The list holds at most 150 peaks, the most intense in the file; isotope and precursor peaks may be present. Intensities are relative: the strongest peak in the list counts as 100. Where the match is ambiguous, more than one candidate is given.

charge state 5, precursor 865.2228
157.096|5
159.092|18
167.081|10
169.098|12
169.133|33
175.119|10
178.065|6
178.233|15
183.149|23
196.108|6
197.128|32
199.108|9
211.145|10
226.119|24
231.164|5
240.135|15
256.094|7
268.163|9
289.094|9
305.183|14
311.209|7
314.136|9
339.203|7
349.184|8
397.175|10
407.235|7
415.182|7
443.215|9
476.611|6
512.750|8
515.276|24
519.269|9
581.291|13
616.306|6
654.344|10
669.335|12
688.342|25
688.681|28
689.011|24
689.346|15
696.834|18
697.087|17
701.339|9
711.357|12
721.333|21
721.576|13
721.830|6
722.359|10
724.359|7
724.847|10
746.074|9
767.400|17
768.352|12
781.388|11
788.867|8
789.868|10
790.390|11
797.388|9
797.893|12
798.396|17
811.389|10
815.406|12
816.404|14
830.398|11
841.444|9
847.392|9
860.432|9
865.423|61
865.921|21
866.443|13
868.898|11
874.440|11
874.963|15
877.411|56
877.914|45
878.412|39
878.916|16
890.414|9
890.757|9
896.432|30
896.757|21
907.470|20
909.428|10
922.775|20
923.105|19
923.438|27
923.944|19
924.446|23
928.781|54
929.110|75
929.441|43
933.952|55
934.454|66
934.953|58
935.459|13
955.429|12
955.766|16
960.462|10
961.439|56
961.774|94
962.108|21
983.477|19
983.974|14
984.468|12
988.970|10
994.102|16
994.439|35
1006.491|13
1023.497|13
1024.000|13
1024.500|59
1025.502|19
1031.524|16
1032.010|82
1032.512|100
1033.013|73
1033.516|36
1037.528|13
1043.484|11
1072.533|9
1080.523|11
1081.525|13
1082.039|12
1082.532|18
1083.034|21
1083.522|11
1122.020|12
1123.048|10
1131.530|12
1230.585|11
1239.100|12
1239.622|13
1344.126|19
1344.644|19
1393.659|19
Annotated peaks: y19++ iso1 at 1032.51; y19++ at 1032.01; y19++ iso2 at 1033.01; y17++ iso1 at 934.45; y17++ iso2 at 934.95; y16++ at 877.41; y17++ at 933.95; y16++ iso1 at 877.91; y16++ iso2 at 878.41; y19++ iso3 at 1033.52; y19+++ iso1 at 688.68; y19+++ at 688.34; y19+++ iso2 at 689.01; b4 at 515.28; y9 at 907.47; y18++ at 983.48; imm(W) at 159.09; y15++ iso2 at 798.40; y16++ iso3 at 878.92; b2-H2O at 240.14; y19+++ iso3 at 689.35; y18++ iso1 at 983.97; y3 at 305.18; y19-NH3++ at 1023.50; y17++ iso3 at 935.46; b9-H3PO4 at 1037.53; b17-H2O++ at 1006.49; b19-H3PO4++ at 1081.53; y19-NH3++ iso1 at 1024.00; y23++ at 1239.10; y15++ iso1 at 797.89; y18++ iso2 at 984.47; b19-NH3++ at 1122.02; y13++ at 669.34; b14++ at 830.40; y16-NH3++ at 868.90; y23-NH3++ at 1230.59; b15-H3PO4++ at 874.44; y14-NH3++ at 724.85; y6 at 654.34; internal PSE at 314.14; y15++ at 797.39; b9-H3PO4++ at 519.27; y15-NH3++ at 788.87; b6-NH3 at 724.36; internal PSET at 415.18
First choice: KEEKPEVQS[Phospho]PVKAEWPSETPVLC[Carbamidomethyl]QQC[Carbamidomethyl]GGRPGVTFTSAK
Reliability: 0.90
Chemical formula: C184H294N51O63PS2
Cleavages seen: 12 of 37
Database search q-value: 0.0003
Protein match: (E3-independent) E2 ubiquitin-conjugating enzyme UBE2O (Ube2o, Q6ZPJ3)
Protein positions: 885-922
Stretches of unproven order: K1-K4, P5-E14, P16-T19, C26-R29, P30-V32, T33-T35, S36-K38

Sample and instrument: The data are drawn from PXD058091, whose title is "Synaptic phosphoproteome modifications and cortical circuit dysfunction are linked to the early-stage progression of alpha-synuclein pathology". The sample was obtained from Mus musculus. Conditions of this sample: strain: C57; material: sensorimotor cortex homogenate; treatment: monomeric alpha-synuclein (control); time: 3 months post-injection; extract: phosphopeptide enrichment (PolyMAC). The enzyme used for digestion was trypsin. Setup: Orbitrap Fusion Lumos, HCD.